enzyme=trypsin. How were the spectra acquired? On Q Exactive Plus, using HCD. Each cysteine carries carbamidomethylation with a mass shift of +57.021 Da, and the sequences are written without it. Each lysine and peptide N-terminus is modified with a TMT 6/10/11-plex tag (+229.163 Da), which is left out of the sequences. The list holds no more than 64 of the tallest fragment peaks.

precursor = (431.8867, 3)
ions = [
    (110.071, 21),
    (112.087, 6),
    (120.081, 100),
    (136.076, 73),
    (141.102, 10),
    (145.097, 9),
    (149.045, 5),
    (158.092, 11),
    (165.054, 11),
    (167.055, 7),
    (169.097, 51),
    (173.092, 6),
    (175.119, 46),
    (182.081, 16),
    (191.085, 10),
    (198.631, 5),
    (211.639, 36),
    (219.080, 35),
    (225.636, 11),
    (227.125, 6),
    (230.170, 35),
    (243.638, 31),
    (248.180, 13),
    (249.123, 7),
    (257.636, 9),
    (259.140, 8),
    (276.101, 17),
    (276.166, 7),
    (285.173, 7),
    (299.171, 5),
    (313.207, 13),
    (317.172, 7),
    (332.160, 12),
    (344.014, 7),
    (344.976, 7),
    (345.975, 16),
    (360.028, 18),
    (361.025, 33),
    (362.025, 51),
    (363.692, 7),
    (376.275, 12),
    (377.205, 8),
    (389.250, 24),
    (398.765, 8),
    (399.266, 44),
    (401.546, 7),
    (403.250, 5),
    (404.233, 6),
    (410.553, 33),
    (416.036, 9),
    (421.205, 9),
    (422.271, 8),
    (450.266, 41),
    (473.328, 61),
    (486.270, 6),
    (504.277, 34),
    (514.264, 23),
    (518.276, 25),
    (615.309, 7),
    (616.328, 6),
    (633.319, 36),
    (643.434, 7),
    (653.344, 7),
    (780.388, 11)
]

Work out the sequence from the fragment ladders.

Precursor neutral mass is 1292.638 Da (m/z 431.8867, charge state 3+).

Beginning at water plus a proton (19.018), read the y ions from the C-terminus:
y1 175.119: +156.101 = R
y2 276.166: +101.047 = T
y3 389.250: +113.084 = L/I
y4 504.277: +115.027 = D
y5 633.319: +129.042 = E
y6 780.388: +147.069 = F
From the end of the y ladder to the whole peptide (MH+): 513.26 = a gap consistent with H + M(+15.99), after taking off the terminal +229.16

The b ladder begins at 1.007 (a proton) and is read from the N-terminus:
b1 377.205: +376.198 = M(+15.99) with the terminal +229.16
b2 514.264: +137.059 = H

M[Oxidation]HFEDITR, calculated mass 1292.639 Da, is the peptide that was matched. These steps cannot tell L from I.

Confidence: 99%
Matched peaks:
- 120.081: imm F
- 175.119: y1
- 450.266: b2-CH4SO
- 633.319: y5
- 230.170: cleaved tag
- 504.277: y4
- 410.553: p-CH4SO+++
- 243.638: y4-H2O++
- 389.250: y3
- 514.264: b2
- 110.071: imm H
- 158.092: y1-NH3
- 780.388: y6
- 257.636: b2++
- 377.205: b1
- 259.140: y2-NH3
- 276.166: y2
- 615.309: y5-H2O
- 112.087: imm R-NH3
- 486.270: a2